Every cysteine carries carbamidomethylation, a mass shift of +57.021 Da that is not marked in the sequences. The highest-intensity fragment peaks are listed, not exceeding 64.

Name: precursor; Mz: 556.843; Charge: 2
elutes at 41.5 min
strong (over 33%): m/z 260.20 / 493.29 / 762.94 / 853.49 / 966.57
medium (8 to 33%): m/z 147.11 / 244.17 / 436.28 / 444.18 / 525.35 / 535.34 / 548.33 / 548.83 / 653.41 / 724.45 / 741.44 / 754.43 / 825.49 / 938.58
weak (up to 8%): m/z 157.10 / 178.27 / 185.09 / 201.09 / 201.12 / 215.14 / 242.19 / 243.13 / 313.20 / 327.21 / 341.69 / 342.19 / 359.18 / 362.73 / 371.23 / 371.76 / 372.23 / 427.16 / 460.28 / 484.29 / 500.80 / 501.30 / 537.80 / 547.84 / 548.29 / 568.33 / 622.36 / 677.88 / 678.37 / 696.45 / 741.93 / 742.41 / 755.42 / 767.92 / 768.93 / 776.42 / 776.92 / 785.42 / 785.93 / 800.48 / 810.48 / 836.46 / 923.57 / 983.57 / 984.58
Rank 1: [Carbamyl]-LRVLQAELK
Probability: 80%
Alternative assignments: none of these (20%)
Assigned peaks: y1 = 147.11, y2 = 260.20, y4 = 460.28, y7 = 800.48, b1 = 157.10, b2 = 313.20, b4 = 525.35, b5 = 653.41, b5²⁺ = 327.21, b6 = 724.45, b6²⁺ = 362.73, b7 = 853.49, b8 = 966.57, y2-H2O = 242.19, y3-H2O = 371.23, y8-H2O = 938.58, b7-NH3 = 836.46, a6 = 696.45, a7 = 825.49, parent-H2O²⁺ = 547.84, parent-NH3²⁺ = 548.33, int(AE) = 201.09, int(EL-CO) = 215.14, int(EL) = 243.13

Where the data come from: The study covers Homo sapiens and Mus musculus. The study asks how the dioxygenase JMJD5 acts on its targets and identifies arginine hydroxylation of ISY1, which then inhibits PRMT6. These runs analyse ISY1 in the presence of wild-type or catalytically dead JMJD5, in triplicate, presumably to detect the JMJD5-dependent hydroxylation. Sample conditions: genotype: JMJD5 wild type. Protease used: trypsin. Data were collected with HCD fragmentation on Orbitrap Fusion Lumos.